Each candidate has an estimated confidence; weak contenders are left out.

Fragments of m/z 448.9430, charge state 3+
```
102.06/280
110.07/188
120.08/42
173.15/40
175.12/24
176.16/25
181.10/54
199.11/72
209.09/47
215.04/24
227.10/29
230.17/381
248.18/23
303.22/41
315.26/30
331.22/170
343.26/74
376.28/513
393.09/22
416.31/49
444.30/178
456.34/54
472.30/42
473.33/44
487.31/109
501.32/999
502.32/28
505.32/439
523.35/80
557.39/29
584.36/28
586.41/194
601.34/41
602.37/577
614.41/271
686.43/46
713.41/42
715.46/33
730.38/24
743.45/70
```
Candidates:
1. [TMT6plex]-TLGIEPEK[TMT6plex] (prob. 99%)
Modified residues: a TMT 6/10/11-plex tag on the N-terminus and a TMT 6/10/11-plex tag on K8
Molecular formula: C55[13C]8H107N11[15N]2O18
Bonds covered: 7 of 7
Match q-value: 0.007
Source protein: THUMP domain-containing protein 1 (THUMPD1, Q9NXG2)
Protein positions: 132-139
Protein's organism: Homo sapiens
Residues whose order the peaks leave open: none
Annotation: y_1 at 376.28; y_2 at 505.32; y_3 at 602.37; b_1 at 331.22; b_2 at 444.30; b_3 at 501.32; b_4 at 614.41; b_5 at 743.45; y_2-H2O at 487.31; y_3-H2O at 584.36; y_4-H2O at 713.41; a_1 at 303.22; a_2 at 416.31; a_3 at 473.33; a_4 at 586.41; a_5 at 715.46; internal-EP-CO at 199.11; internal-EP-H2O at 209.09; internal-EP at 227.10; immonium E at 102.06; tag ion at 230.17

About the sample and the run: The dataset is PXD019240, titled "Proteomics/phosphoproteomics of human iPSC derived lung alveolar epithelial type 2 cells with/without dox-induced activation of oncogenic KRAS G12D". organism=Homo sapiens. The sample: strain: iPSC line with NKX2-1 GFP and SFTPC tdTomato reporters; material: iPSC-derived alveolar epithelial type 2 cells; genotype: doxycycline-inducible KRAS G12D in AAVS1; extract: whole proteome; tmt mix: doxycycline vs vehicle. Digested with trypsin. Analysis was carried out on Q Exactive HF-X. The peak lists were processed by MaxQuant, which moves fragments of known charge to their 1+ m/z.